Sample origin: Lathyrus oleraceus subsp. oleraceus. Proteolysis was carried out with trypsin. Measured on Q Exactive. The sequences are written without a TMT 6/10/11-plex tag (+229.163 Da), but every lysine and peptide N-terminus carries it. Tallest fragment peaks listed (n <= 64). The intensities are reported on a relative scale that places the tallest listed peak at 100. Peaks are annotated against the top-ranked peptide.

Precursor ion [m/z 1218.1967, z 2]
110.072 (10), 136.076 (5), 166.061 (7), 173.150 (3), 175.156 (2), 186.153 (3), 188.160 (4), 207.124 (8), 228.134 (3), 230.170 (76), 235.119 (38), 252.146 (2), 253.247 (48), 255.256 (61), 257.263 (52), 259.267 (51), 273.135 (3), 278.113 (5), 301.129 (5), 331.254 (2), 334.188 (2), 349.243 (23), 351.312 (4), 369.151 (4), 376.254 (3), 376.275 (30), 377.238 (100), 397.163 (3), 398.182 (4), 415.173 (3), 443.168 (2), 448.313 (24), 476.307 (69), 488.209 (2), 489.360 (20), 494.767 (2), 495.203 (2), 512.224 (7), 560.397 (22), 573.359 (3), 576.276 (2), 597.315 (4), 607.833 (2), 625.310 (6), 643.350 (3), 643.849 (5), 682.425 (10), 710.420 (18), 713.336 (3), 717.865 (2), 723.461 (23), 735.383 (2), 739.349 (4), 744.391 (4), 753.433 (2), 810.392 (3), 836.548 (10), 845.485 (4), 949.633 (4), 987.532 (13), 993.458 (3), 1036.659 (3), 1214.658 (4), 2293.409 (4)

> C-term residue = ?
Lysine, i.e. K.

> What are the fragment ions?
376.275 y1 +K; 489.360 y2 +L; 560.397 y3 +A; 723.461 y4 +Y; 836.548 y5 +I; 949.633 y6 +I; 1036.659 y7 +S; 377.238 b1 +F; 476.307 b2 +V; 573.359 b3 +P; 710.420 b4 +H; 987.532 b6 +YN; 1214.658 b8 +LN; 607.833 b8^2; 643.350 b9^2 +A; 735.383 b11-17^2; 349.243 a1; 448.313 a2; 682.425 a4; 207.124 int(PH-28); 228.134 int(NL); 235.119 int(PH); 273.135 int(HY-28); 278.113 int(YN); 301.129 int(HY); 334.188 int(VPH); 398.182 int(PHY); 415.173 int(HYN); 512.224 int(PHYN); 625.310 int(PHYNL); 739.349 int(PHYNLN); 110.072 Imm-H; 136.076 Imm-Y; 230.170 whole tag

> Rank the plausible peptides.
FVPHYNLNANSIIYALK (almost certain, 99%)

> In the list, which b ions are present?
b1, b2, b3, b4, b6, b8 and b9.